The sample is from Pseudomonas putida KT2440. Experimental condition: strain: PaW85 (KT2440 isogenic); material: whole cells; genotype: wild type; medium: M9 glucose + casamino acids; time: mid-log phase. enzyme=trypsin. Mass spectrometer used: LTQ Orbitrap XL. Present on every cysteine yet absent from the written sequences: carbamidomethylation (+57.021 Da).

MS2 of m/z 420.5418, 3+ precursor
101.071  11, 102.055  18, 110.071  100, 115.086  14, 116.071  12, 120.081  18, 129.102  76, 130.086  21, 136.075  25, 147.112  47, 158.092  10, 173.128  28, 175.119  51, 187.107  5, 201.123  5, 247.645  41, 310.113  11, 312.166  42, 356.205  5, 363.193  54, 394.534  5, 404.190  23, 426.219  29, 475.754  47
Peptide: GDHVLDEYRR
How sure: 0.99
Formula: C53H82N18O18; Theoretical neutral mass: 1258.6054 Da; Error: -1.5 ppm; Share of listed intensity explained: 61%; Cleavages seen: 6 of 9; Organism: Pseudomonas putida; Measured neutral mass: 1258.604 Da
Marked peaks: {"E immonium": 102.055, "H immonium": 110.071, "Y immonium": 136.075, "y1-NH3": 158.092, "y1": 175.119, "y3^2+": 247.645, "b3": 310.113, "y4^2+": 312.166, "y8^3+": 363.193, "y6^2+": 426.219, "y7^2+": 475.754}